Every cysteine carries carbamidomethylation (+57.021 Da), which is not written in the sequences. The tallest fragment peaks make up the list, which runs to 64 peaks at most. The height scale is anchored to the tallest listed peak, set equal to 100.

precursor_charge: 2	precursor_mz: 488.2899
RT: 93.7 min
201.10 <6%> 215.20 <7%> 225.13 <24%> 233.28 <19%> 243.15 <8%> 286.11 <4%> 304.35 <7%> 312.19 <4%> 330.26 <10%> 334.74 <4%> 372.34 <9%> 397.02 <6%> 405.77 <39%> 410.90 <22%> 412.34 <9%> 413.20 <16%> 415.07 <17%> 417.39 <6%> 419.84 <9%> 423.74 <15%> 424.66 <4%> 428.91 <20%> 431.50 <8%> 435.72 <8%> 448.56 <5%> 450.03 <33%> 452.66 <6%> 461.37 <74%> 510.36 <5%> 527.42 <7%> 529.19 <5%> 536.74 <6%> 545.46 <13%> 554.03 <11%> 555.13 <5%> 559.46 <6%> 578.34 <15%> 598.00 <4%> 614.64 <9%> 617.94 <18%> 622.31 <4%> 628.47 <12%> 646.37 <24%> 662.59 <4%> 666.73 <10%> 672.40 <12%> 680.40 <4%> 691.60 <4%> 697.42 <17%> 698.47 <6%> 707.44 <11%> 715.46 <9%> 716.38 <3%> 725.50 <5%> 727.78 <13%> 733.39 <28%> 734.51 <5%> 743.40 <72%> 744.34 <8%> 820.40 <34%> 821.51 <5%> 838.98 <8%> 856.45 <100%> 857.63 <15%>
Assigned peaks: [(545.46, "y5"), (646.37, "y6 +T"), (733.39, "y7 +S"), (423.74, "y8(2+) +L"), (243.15, "b2 +[Acetyl]-SL"), (330.26, "b3 +S"), (672.40, "b6 +TKL"), (743.40, "b7 +A"), (372.34, "b7(2+)"), (856.45, "b8 +I"), (428.91, "b8(2+)"), (286.11, "y3-H2O"), (527.42, "y5-H2O"), (225.13, "b2-H2O"), (312.19, "b3-H2O"), (413.20, "b4-H2O"), (734.51, "y7 M+1"), (744.34, "b7 M+1"), (857.63, "b8 M+1")]
Best match: [Acetyl]-SLSTKLAIT
Match probability: 99%
Mods: acetylation on the N-terminus
Elemental formula: C43H78N10O15
Precursor error: +0.4 ppm
Intensity explained: 43%
Cleavages seen: 7 of 8
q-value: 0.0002
Protein: Phosphoglycerate kinase (pgk1, O60101)
Location: 2-10
Neutral mass: 974.565 Da
Residues whose order the peaks leave open: K5-L6

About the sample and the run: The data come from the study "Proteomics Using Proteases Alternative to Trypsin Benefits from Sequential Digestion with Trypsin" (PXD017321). Sample source (organism): Schizosaccharomyces pombe OY26. Sample details: strain: oy26; material: whole cell lysate; extract: in-gel digest with AspN. Proteolysis was carried out with Asp-N. Note that the data were acquired on LTQ Orbitrap Elite with CID fragmentation. Expect fragment mass errors of up to 0.5 m/z.